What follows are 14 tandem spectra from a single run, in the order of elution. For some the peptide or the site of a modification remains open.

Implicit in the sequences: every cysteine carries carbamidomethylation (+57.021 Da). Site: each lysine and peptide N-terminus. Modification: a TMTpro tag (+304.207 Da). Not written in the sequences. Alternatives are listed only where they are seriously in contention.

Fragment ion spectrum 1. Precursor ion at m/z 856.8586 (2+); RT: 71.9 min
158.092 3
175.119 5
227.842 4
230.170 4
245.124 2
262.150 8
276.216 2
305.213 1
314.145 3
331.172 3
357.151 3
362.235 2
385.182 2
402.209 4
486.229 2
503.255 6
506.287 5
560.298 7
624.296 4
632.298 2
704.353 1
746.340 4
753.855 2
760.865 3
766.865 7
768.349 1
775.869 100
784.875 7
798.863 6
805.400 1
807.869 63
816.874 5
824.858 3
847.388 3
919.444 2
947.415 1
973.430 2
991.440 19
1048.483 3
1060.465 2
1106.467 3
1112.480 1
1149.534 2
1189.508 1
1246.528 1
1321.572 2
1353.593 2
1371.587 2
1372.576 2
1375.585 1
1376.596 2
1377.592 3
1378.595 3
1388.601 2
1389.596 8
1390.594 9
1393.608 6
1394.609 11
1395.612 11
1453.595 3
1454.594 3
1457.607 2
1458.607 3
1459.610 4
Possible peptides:
1. GM(ox)DGSTNETAS(ph)SR (confidence 0.98)
Modifications: oxidation on M2 and phosphorylation on S11 | Explained intensity: 39% | Species: Homo sapiens | Residues whose order the peaks leave open: M2-D3, G4-S5, T6-E8, T9-S11
Peak assignments: prec-H3PO4++ at 807.869; y10-H3PO4 at 991.440; y2 at 262.150; b3-CH4SO at 560.298; y5-H3PO4 at 503.255; y1 at 175.119; y4-H3PO4 at 402.209; b3 at 624.296; y7-H3PO4 at 746.340; y11-H3PO4 at 1106.467; prec-CH4SO++ at 824.858; y3-H3PO4 at 331.172; y1-NH3 at 158.092; y8-H3PO4 at 847.388; b8-CH4SO at 1048.483; b1 at 362.235; b7-CH4SO at 919.444; b11-H3PO4 at 1353.593; y6-H3PO4 at 632.298; y2-NH3 at 245.124; b9-CH4SO at 1149.534; b8 at 1112.480; b6-CH4SO at 805.400; tag ion at 305.213; b5-CH4SO at 704.353; b5 at 768.349

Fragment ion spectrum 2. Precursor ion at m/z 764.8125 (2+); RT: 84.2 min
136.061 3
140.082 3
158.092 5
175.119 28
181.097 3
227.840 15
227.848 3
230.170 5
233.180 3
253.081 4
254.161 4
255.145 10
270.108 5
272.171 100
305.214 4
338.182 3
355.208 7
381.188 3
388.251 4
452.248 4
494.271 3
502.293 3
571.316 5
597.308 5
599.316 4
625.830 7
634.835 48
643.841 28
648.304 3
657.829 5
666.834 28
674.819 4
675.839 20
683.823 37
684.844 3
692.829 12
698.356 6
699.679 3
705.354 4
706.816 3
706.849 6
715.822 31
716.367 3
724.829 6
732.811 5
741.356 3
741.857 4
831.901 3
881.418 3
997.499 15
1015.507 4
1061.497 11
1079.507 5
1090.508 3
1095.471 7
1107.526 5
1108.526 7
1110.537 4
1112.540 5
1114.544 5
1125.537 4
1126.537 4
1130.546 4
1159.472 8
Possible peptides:
1. M(ox)NS(ph)TGGQT(ph)PR (confidence 0.95)
Modifications: oxidation on M1, phosphorylation on S3 and phosphorylation on T8 | Explained intensity: 37% | Species: Homo sapiens | Residues whose order the peaks leave open: N2-T8
Peak assignments: y2 at 272.171; prec-H3PO4++ at 715.822; y1 at 175.119; y2-NH3 at 255.145; b8-H3PO4 at 1159.472; y3-H3PO4 at 355.208; y7-H3PO4 at 698.356; y1-NH3 at 158.092; y6-H3PO4 at 597.308; prec-CH4SO++ at 732.811; tag ion at 305.214; b1 at 452.248; y2-H2O at 254.161; b2-CH4SO at 502.293

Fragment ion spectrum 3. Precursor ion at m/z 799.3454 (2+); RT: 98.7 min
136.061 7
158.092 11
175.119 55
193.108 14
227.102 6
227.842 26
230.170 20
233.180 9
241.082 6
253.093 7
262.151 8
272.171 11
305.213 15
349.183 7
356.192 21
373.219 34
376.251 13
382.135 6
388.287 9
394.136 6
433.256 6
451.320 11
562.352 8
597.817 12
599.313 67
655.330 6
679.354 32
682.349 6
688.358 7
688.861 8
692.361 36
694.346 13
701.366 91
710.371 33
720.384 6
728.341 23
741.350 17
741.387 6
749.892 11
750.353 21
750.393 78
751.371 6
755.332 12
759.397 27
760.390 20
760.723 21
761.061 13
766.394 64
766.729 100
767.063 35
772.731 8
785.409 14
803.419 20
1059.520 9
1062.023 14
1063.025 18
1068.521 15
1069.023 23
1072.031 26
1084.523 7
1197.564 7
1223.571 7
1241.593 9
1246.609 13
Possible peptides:
1. AS(ph)STST(ph)PEPTR (confidence 0.25)
2. ASSTS(ph)T(ph)PEPTR (confidence 0.25)
3. ASS(ph)TST(ph)PEPTR (confidence 0.25)
4. ASST(ph)ST(ph)PEPTR (confidence 0.15)
Species: Homo sapiens
Peak assignments for the leading candidate: y5 at 599.313; y1 at 175.119; y3 at 373.219; y3-NH3 at 356.192; prec-H3PO4++ at 750.353; tag ion at 305.213; b1 at 376.251; y1-NH3 at 158.092; b5-H3PO4 at 720.384; y6-H3PO4 at 682.349

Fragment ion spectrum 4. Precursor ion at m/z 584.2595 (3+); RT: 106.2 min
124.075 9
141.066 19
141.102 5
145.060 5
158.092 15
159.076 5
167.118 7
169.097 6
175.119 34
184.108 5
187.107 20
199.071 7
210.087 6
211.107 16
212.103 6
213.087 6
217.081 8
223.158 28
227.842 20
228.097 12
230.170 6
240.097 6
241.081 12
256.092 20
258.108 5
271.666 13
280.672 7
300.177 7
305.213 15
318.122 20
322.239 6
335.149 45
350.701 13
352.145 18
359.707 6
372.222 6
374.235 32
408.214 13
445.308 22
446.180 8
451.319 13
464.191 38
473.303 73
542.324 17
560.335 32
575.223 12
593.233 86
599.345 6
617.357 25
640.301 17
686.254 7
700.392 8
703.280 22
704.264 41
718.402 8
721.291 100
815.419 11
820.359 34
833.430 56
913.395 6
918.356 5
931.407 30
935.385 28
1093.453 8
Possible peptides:
1. S(ph)VSGTDVQEECR (confidence 0.99)
Modifications: phosphorylation on S1 | Explained intensity: 71% | Species: Homo sapiens | Residues whose order the peaks leave open: S1-S3, G4-T5
Peak assignments: y5 at 721.291; y4 at 593.233; b2-H3PO4 at 473.303; b6-H3PO4 at 833.430; y2 at 335.149; y5-NH3 at 704.264; y3 at 464.191; y6 at 820.359; y1 at 175.119; b3-H3PO4 at 560.335; b6 at 931.407; y7 at 935.385; b4-H3PO4 at 617.357; y5-H2O at 703.280; internal VS at 187.107; y2-NH3 at 318.122; internal GT-H2O at 141.066; y5-H2O++ at 352.145; b3-H2O at 640.301; tag ion at 305.213; y1-NH3 at 158.092; y4-H2O at 575.223; y3-H2O at 446.180; y9 at 1093.453; b5-H3PO4 at 718.402; internal TD at 217.081; internal TD-H2O at 199.071; internal QE-H2O at 240.097; b6-H2O at 913.395; internal VS-H2O at 169.097; y7-NH3 at 918.356; internal GT at 159.076; internal QE at 258.108; internal SG at 145.060

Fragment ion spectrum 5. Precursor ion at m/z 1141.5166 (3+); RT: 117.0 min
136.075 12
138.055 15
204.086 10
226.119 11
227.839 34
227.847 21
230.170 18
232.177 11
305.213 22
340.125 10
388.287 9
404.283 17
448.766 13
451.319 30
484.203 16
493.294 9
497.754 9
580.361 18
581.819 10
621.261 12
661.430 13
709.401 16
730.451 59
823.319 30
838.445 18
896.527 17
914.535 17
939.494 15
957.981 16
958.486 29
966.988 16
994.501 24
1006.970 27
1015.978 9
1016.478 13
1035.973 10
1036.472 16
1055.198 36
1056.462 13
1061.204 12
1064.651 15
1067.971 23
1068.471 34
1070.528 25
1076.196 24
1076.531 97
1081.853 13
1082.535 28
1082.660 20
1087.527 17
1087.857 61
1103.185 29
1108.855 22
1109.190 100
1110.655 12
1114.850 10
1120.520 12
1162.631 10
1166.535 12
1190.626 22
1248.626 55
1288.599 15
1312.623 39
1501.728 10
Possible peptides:
1. VTRS(ph)PS(ph)PVPQEEHSDPEM(ox)TEEEK (confidence 0.95)
Modifications: phosphorylation on S4, phosphorylation on S6 and oxidation on M18 | Explained intensity: 38% | Species: Homo sapiens | Residues whose order the peaks leave open: T2-R3, S4-V8, P9-D15, P16-M18
Peak assignments: b4-H3PO4 at 730.451; y8-CH4SO at 1248.626; y8 at 1312.623; y15++ iso1 at 1068.471; y1 at 451.319; b15-H3PO4++ at 1006.970; b6-H3PO4 at 994.501; y15++ at 1067.971; tag ion at 305.213; prec-H3PO4+++ at 1108.855; b8-H3PO4 at 1190.626; y4 at 838.445; y2 at 580.361; b1 at 404.283; y3 at 709.401; y15-CH4SO++ iso1 at 1036.472; internal PQEE at 484.203; y5 at 939.494; b8 at 1288.599; b3 at 661.430; internal PQEEH at 621.261; y15-CH4SO++ at 1035.973; internal HSD at 340.125; b6-H3PO4++ at 497.754

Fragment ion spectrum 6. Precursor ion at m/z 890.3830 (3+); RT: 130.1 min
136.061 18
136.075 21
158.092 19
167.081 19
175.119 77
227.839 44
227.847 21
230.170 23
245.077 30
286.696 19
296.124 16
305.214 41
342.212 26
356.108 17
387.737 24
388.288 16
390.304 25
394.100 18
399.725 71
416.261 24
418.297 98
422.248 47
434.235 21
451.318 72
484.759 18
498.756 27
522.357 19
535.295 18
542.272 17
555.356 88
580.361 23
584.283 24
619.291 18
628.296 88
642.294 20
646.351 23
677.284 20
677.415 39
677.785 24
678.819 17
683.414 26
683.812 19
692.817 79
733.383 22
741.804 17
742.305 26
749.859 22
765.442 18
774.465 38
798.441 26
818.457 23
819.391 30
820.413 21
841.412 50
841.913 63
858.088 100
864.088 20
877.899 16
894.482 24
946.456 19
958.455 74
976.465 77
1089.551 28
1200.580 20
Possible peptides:
1. IHQDS(ph)ESGDELSS(ph)SSTEQIR (confidence 0.75)
2. IHQDS(ph)ESGDELS(ph)SSSTEQIR (confidence 0.15)
3. IHQDS(ph)ESGDELSSS(ph)STEQIR (confidence 0.05)
Species: Homo sapiens
Peak assignments for the leading candidate: b1 at 418.297; b9-H3PO4++ at 628.296; b2 at 555.356; b10-H3PO4++ at 692.817; y9-H3PO4 at 976.465; y1 at 175.119; b4++ at 399.725; tag ion at 305.214; internal DE at 245.077; y10-H3PO4 at 1089.551; b6-H3PO4++ at 498.756; b3 at 683.414; b10++ iso1 at 742.305; b4 at 798.441; b3++ at 342.212; a1 at 390.304; y3 at 416.261; b9++ iso1 at 677.785; y5 at 646.351; y6 at 733.383; y7 at 820.413; b5-H3PO4++ at 434.235; b9++ at 677.284; y1-NH3 at 158.092; b7-H3PO4++ at 542.272; b10++ at 741.804

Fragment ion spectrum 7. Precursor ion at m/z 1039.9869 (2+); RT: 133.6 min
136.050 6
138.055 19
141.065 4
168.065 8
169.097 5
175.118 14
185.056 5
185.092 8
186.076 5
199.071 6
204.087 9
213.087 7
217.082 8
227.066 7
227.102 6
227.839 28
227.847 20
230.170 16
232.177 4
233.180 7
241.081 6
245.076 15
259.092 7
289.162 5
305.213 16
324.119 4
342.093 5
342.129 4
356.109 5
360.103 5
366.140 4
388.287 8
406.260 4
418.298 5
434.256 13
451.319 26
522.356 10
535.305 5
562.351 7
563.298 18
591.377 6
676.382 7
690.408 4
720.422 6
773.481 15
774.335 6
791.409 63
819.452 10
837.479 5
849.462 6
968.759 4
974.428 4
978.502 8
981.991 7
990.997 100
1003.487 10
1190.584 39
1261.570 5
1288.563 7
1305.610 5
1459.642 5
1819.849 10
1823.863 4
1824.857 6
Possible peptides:
1. EEIDPDEEES(ph)AK (confidence 0.99)
Modifications: phosphorylation on S10 | Explained intensity: 60% | Species: Homo sapiens | Residues whose order the peaks leave open: P5-D6, E9-S10
Peak assignments: prec-H3PO4++ at 990.997; b4 at 791.409; y8-H3PO4 at 1190.584; y1 at 451.319; b2 at 563.298; tag ion at 305.213; internal DE at 245.076; b1 at 434.256; y2 at 522.356; b6 at 1003.487; y6-H3PO4 at 978.502; internal DP-CO at 185.092; internal DE-CO at 217.082; y8 at 1288.563; internal DP at 213.087; b3 at 676.382; internal EE at 259.092; internal DE-H2O at 227.066; internal EE-H2O at 241.081; y5-H3PO4 at 849.462; y4-H3PO4 at 720.422; y3-H3PO4 at 591.377; y9-H3PO4 at 1305.610; b8 at 1261.570; b10-H3PO4 at 1459.642; a2 at 535.305; internal PDE at 342.129; internal PDE-H2O at 324.119; a1 at 406.260

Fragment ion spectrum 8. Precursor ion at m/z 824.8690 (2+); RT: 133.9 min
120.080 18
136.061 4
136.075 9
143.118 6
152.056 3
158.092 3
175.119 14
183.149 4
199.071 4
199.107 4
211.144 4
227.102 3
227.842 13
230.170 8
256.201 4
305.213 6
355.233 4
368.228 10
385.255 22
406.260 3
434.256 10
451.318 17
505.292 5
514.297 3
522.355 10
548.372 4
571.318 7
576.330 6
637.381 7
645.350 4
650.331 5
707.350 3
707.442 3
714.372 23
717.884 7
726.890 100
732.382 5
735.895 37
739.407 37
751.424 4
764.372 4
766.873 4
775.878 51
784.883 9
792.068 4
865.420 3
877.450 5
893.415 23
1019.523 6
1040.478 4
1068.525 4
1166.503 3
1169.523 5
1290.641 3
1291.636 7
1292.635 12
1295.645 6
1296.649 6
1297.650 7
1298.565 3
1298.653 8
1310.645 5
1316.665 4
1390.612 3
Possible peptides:
1. EAAS(ph)S(ph)PAGEPLR (confidence 0.99)
Modifications: phosphorylation on S4 and phosphorylation on S5 | Explained intensity: 29% | Species: Homo sapiens | Residues whose order the peaks leave open: P6-A7, P10-L11
Peak assignments: prec-H3PO4++ at 775.878; y7 at 739.407; y3 at 385.255; y1 at 175.119; b1 at 434.256; y3-NH3 at 368.228; y5 at 571.318; b3 at 576.330; tag ion at 305.213; b2 at 505.292; b4-H3PO4 at 645.350; y1-NH3 at 158.092; a1 at 406.260; y4 at 514.297; b9-H3PO4 at 1166.503

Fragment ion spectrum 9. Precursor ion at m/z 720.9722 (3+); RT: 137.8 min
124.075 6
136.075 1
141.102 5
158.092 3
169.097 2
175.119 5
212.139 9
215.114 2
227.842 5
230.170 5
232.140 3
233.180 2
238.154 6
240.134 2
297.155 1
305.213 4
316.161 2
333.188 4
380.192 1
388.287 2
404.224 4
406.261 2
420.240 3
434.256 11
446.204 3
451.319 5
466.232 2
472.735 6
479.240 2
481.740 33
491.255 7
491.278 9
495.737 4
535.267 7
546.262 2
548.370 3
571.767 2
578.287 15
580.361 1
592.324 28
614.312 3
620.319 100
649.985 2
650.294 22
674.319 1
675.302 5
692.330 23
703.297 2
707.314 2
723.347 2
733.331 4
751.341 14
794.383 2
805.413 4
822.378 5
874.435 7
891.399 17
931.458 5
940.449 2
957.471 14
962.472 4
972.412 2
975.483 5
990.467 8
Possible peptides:
1. DDDTAS(ph)VTS(ph)LNSSATGR (confidence 0.98)
Modifications: phosphorylation on S6 and phosphorylation on S9 | Explained intensity: 38% | Species: Homo sapiens | Residues whose order the peaks leave open: S6-T8
Peak assignments: y7 at 692.330; b3 at 650.294; b6-H3PO4 at 891.399; y6 at 578.287; b4 at 751.341; b7-H3PO4 at 990.467; y9-H3PO4 at 874.435; y5 at 491.255; b2 at 535.267; y1 at 175.119; y10-H3PO4 at 975.483; y7-NH3 at 675.302; b5 at 822.378; y3 at 333.188; y4 at 404.224; y8 at 805.413; tag ion at 305.213; b4-H2O at 733.331; y1-NH3 at 158.092; y2 at 232.140; b1 at 420.240; y2-NH3 at 215.114; y3-NH3 at 316.161; a4 at 723.347; y14-H3PO4++ at 707.314; a5 at 794.383; y9 at 972.412; y7-H2O at 674.319

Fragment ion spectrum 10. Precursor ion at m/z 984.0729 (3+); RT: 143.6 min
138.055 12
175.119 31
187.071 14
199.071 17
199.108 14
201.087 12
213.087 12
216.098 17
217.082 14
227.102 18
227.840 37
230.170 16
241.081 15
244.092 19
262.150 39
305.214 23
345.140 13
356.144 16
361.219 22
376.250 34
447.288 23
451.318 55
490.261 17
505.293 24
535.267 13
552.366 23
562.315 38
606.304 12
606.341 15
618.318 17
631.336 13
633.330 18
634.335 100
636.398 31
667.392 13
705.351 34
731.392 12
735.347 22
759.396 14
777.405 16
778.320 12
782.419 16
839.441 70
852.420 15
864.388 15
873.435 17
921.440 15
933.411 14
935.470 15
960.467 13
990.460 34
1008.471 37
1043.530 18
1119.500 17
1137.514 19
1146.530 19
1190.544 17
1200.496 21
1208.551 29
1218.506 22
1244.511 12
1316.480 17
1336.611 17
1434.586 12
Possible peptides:
1. AADSQNS(ph)GEGNTGAAESS(ph)FSQEVSR (confidence 0.55)
2. AADS(ph)QNSGEGNTGAAESS(ph)FSQEVSR (confidence 0.40)
Species: Homo sapiens
Peak assignments for the leading candidate: y2 at 262.150; b3 at 562.315; y9-H3PO4 at 1008.471; y6 at 705.351; b1 at 376.250; y1 at 175.119; y11-H3PO4 at 1208.551; b2 at 447.288; tag ion at 305.214; y3 at 361.219; internal GEG at 244.092; y10-H3PO4 at 1137.514; b9-H3PO4 at 1146.530; y4 at 490.261; b6-H2O at 873.435; y5 at 618.318; y13-H3PO4 at 1336.611; b5 at 777.405; y8-H3PO4 at 921.440; y7 at 852.420; b5-H2O at 759.396; b4-H2O at 631.336; b7-H3PO4 at 960.467; internal SQE at 345.140; y13 at 1434.586; b9 at 1244.511

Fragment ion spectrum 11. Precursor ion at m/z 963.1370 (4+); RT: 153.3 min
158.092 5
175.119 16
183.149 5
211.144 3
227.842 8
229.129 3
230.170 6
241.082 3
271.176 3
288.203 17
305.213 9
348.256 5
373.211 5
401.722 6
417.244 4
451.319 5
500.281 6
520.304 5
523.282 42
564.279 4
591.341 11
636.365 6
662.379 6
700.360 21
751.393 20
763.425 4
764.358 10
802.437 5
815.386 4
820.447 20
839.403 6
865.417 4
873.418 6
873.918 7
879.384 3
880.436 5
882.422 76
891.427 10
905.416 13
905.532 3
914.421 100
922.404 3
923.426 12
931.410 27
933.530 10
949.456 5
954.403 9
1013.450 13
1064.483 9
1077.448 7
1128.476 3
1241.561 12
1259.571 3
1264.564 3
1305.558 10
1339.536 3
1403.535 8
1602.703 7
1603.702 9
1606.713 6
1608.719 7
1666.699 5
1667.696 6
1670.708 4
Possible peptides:
1. GASAATGIPLESDEDSNDNDNDIENENCM(ox)HT(ph)N (confidence 0.45)
2. GASAATGIPLES(ph)DEDSNDNDNDIENENCM(ox)HTN (confidence 0.05)
3. GASAATGIPLESDEDS(ph)NDNDNDIENENCM(ox)HTN (confidence 0.05)
Peak assignments for the leading candidate: b7 at 820.447; b4 at 591.341; b8 at 933.530; tag ion at 305.213; b5 at 662.379; b3 at 520.304; b7-H2O at 802.437; b6 at 763.425; a8 at 905.532

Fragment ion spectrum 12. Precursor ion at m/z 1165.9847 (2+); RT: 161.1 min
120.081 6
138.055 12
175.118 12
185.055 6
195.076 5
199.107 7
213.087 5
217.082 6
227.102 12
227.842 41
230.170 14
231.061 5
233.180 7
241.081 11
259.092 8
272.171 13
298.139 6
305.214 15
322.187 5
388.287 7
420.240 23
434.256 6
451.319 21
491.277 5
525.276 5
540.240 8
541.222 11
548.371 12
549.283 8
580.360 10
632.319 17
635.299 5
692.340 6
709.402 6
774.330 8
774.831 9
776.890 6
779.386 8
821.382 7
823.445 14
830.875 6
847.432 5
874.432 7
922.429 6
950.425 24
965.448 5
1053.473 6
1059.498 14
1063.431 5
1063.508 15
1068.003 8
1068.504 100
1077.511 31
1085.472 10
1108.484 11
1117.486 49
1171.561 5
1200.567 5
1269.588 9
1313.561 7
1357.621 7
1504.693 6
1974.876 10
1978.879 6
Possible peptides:
1. DET(ph)FGEYS(ph)DNEEK (confidence 0.70)
2. DET(ph)FGEY(ph)SDNEEK (confidence 0.30)
Peak assignments for the leading candidate: b1 at 420.240; y1 at 451.319; b3-H3PO4 at 632.319; tag ion at 305.214; y4 at 823.445; y2 at 580.360; b2 at 549.283; b4-H3PO4 at 779.386; y3 at 709.402; F immonium at 120.081; b6-H3PO4 at 965.448; b6 at 1063.431

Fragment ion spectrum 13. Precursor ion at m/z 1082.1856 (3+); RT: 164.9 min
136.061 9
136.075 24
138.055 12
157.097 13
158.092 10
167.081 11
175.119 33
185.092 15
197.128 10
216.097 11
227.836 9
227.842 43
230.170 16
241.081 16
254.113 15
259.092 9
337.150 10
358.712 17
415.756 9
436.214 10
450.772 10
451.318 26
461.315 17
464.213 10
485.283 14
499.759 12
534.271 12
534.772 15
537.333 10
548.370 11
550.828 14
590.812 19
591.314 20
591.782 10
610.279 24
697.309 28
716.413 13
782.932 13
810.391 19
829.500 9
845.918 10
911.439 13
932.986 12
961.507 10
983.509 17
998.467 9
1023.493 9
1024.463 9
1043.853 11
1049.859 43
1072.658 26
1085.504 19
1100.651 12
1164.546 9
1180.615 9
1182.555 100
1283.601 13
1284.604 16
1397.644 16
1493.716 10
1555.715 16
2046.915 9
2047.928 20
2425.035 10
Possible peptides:
1. RWS(ph)LASLPSSGYGTNTPSSTLSSSSSSR (confidence 0.99)
Modifications: phosphorylation on S3 | Explained intensity: 61% | Species: Homo sapiens | Residues whose order the peaks leave open: W2-A5, S6-L7, P8-Y12, G13-T14
Peak assignments: y12 at 1182.555; y1 at 175.119; y7 at 697.309; Y immonium at 136.075; y6 at 610.279; b7-H2O++ iso1 at 591.314; y21 iso1 at 2047.928; b7-H2O++ at 590.812; y11 at 1085.504; y8 at 810.391; b3-H3PO4++ at 358.712; b1 at 461.315; y16 at 1555.715; y14 at 1397.644; y13 iso1 at 1284.604; b6-H2O++ iso1 at 534.772; internal PS at 185.092; b7-H3PO4++ at 550.828; y9 at 911.439; b3-H3PO4 at 716.413; y13 at 1283.601; internal PS-CO at 157.097; b7-H3PO4 at 1100.651; b5++ at 499.759; b6-H2O++ at 534.271; internal PS-H2O at 167.081; internal TN at 216.097; y12++ at 591.782; y1-NH3 at 158.092; b5-H3PO4++ at 450.772; y4 at 436.214; y12-H2O at 1164.546; b16-NH3++ at 1023.493; b7-H2O at 1180.615; b4-H3PO4 at 829.500; y10 at 998.467; y21 at 2046.915

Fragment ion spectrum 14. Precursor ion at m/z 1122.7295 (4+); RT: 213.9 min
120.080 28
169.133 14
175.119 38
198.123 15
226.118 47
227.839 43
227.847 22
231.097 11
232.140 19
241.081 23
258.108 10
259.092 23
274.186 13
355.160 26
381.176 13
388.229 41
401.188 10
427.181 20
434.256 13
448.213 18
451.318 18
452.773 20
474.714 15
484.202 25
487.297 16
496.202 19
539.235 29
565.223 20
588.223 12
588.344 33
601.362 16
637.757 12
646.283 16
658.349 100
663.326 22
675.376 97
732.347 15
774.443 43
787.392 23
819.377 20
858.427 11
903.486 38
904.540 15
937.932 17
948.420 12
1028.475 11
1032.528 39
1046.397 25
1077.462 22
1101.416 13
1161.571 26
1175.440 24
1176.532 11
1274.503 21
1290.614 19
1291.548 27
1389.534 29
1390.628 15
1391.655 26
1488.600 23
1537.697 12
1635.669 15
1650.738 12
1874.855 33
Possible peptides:
1. ENDS(ph)SEEVDVFQGSS(ph)PVDDIPQEETEEEEVSTVNVR (confidence 0.65)
2. ENDS(ph)SEEVDVFQGS(ph)SPVDDIPQEETEEEEVSTVNVR (confidence 0.15)
3. ENDSS(ph)EEVDVFQGSS(ph)PVDDIPQEETEEEEVSTVNVR (confidence 0.10)
Species: Homo sapiens
Peak assignments for the leading candidate: y6-NH3 at 658.349; y6 at 675.376; internal PQ at 226.118; y7 at 774.443; y3 at 388.229; y9 at 1032.528; y8 at 903.486; y1 at 175.119; y16 at 1874.855; y5 at 588.344; b9 at 1389.534; F immonium at 120.080; b9-H3PO4 at 1291.548; internal PQE at 355.160; y12 at 1391.655; y10 at 1161.571; b6 at 1046.397; internal PQEE at 484.202; b7 at 1175.440; b10 at 1488.600; internal EE at 259.092; internal EE-H2O at 241.081; b7-H3PO4 at 1077.462; b3 at 663.326; b8 at 1274.503; internal PVDD at 427.181; b5-H3PO4 at 819.377; y11 at 1290.614; y16++ at 937.932; y4 at 487.297; b10-H3PO4 at 1390.628; b11 at 1635.669; b4-H3PO4 at 732.347; internal PQ-CO at 198.123; b1 at 434.256; y2 at 274.186; b11-H3PO4 at 1537.697; b6-H3PO4 at 948.420; b8-H3PO4 at 1176.532; internal ET at 231.097; internal QE at 258.108

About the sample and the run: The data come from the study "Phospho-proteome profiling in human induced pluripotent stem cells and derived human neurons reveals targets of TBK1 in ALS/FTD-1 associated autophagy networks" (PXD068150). Sample: Homo sapiens. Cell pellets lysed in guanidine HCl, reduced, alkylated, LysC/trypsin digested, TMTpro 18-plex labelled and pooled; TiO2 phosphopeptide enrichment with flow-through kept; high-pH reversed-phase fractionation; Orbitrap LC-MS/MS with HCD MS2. Sample conditions: method: TMTpro 18-plex, Orbitrap HCD MS2. Digestion enzyme: trypsin. Which fragmentation method? HCD.